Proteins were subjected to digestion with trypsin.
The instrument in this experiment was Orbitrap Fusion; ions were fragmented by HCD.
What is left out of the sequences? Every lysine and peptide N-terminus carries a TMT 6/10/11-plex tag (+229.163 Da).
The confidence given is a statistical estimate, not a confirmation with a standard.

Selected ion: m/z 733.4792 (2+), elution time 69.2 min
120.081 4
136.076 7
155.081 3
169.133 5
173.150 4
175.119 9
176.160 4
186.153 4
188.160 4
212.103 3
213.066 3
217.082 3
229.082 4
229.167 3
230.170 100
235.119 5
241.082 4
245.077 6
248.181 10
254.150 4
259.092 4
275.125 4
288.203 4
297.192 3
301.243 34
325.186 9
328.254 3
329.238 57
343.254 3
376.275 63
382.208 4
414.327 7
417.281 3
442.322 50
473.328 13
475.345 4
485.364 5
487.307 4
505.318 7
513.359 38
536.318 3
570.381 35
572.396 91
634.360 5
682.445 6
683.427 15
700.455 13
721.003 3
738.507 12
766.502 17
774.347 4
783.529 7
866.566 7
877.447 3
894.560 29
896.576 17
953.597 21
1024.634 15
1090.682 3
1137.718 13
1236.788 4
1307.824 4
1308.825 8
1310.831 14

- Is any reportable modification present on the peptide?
  No, none.

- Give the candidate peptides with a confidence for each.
  1. VLAGPVQPVK | very high, 99%

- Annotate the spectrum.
  * 230.170 = tag ion
* 572.396 = y3
* 376.275 = y1
* 329.238 = b1
* 442.322 = b2
* 513.359 = b3
* 570.381 = b4
* 301.243 = a1
* 894.560 = b7
* 953.597 = y7
* 766.502 = b6
* 896.576 = y6
* 1024.634 = y8
* 683.427 = y4-17
* 700.455 = y4
* 1137.718 = y9
* 738.507 = a6
* 325.186 = internal PVQ
* 414.327 = a2
* 866.566 = a7
* 682.445 = y4-18
* 485.364 = a3
* 475.345 = y2
* 254.150 = internal GPV
* 382.208 = internal GPVQ
* 1090.682 = b9
* 155.081 = internal GP

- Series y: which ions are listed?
  y1, y2, y3, y4, y6, y7, y8 and y9.

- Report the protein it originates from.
  Uncharacterized protein, isoform A (Dmel\CG12105, Q9W0C9), residues 1208 to 1217 (shared; other genes: 1).